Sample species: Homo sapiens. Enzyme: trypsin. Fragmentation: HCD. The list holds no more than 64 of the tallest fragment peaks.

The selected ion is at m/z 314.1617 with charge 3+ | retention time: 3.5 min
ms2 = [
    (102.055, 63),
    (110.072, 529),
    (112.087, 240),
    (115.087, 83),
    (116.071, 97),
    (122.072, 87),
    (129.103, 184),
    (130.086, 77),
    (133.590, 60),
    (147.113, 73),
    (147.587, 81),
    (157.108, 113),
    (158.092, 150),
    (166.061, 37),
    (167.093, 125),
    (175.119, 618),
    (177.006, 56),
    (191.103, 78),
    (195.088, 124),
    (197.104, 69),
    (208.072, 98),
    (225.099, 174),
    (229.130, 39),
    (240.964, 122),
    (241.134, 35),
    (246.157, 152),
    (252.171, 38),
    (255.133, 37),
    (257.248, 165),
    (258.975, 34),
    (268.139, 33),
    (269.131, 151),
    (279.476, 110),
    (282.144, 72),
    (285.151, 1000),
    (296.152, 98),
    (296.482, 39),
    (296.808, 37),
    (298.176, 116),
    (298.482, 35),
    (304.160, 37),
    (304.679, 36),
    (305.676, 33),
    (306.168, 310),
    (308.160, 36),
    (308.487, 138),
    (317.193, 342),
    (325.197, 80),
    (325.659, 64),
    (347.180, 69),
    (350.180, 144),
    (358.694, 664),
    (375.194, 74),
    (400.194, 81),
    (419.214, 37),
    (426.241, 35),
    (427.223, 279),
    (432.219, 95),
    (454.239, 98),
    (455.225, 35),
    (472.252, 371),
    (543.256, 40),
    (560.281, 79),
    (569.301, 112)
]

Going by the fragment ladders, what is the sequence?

For the precursor at m/z 314.1617 in charge state 3+, the neutral mass is 939.463 Da.

y ladder, read from the C-terminal end, beginning with water plus a proton (19.018):
y1 175.119: +156.101 = R
y2 246.157: +71.038 = A
y3 317.193: +71.036 = A
y4 432.219: +115.026 = D
y5 560.281: +128.062 = Q
What is left from the last y ion to MH+: 380.19 = a gap that this step does not resolve

Combined: [380.19 Da]QDAAR. These steps give only the mass of each gap.

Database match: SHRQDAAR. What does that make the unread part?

Gap 380.19 -> SHR (380.192)
Peptide mass: 939.463 Da (calculated).

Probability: 99%
Peak annotations: y1 at 175.119; y2 at 246.157; y3 at 317.193; y4 at 432.219; y5 at 560.281; y6++ at 358.694; y7++ at 427.223; y7+++ at 285.151; b2 at 225.099; b3++ at 191.103; b4++ at 255.133; y1-H2O at 157.108; y1-NH3 at 158.092; y2-NH3 at 229.130; y5-NH3 at 543.256; y6-NH3++ at 350.180; a2 at 197.104; prec-H2O+++ at 308.160; prec-NH3+++ at 308.487; RQD internal at 400.194; imm. H at 110.072; imm. R-NH3 at 112.087